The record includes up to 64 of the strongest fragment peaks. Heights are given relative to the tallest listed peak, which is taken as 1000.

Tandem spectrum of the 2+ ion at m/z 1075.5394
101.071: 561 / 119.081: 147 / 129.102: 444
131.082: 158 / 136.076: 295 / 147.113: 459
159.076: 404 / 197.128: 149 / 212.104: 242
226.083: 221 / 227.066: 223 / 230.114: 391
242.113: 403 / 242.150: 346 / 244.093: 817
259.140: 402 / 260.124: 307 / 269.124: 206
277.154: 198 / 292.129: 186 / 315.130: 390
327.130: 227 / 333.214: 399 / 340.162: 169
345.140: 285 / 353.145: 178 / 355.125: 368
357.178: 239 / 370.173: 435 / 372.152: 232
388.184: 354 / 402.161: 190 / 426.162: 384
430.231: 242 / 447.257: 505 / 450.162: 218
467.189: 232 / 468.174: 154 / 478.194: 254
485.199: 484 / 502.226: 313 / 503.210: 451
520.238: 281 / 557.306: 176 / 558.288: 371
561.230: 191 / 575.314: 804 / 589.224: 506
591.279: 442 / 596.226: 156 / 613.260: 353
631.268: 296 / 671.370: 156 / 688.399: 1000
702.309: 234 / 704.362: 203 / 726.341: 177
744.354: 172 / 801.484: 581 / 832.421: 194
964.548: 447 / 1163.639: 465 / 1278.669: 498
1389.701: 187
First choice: TGTQDQIQN[Deamidated]AQYLLQNSVK
Match probability: 0.95
Other candidates: none in contention
Theoretical neutral mass: 2149.0651 Da | Error: -0.4 ppm | Matched intensity: 74% | Organism: Homo sapiens | Measured neutral mass: 2149.064 Da
Assignments:
101.071 → immonium Q
129.102 → y1-H2O
131.082 → a2
136.076 → immonium Y
147.113 → y1
159.076 → b2
212.104 → internal-TQ-H2O
230.114 → internal-TQ
242.113 → b3-H2O
242.150 → internal-QI
244.093 → internal-QD
260.124 → b3
277.154 → internal-YL
292.129 → internal-QY
315.130 → internal-QN[Deamidated]A
327.130 → internal-TQD-H2O
333.214 → y3
345.140 → internal-TQD
357.178 → internal-DQI
370.173 → b4-H2O
372.152 → internal-QDQ
388.184 → b4
402.161 → internal-GTQD
430.231 → y4-NH3
447.257 → y4
478.194 → internal-N[Deamidated]AQY
485.199 → b5-H2O
503.210 → b5
557.306 → y5-H2O
558.288 → y5-NH3
575.314 → y5
613.260 → b6-H2O
631.268 → b6
671.370 → y6-NH3
688.399 → y6
726.341 → b7-H2O
744.354 → b7
801.484 → y7
964.548 → y8
1163.639 → y10
1278.669 → y11
1389.701 → y12-NH3

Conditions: Sampled organism(s): Homo sapiens. Tandem mass spectra were obtained by HCD.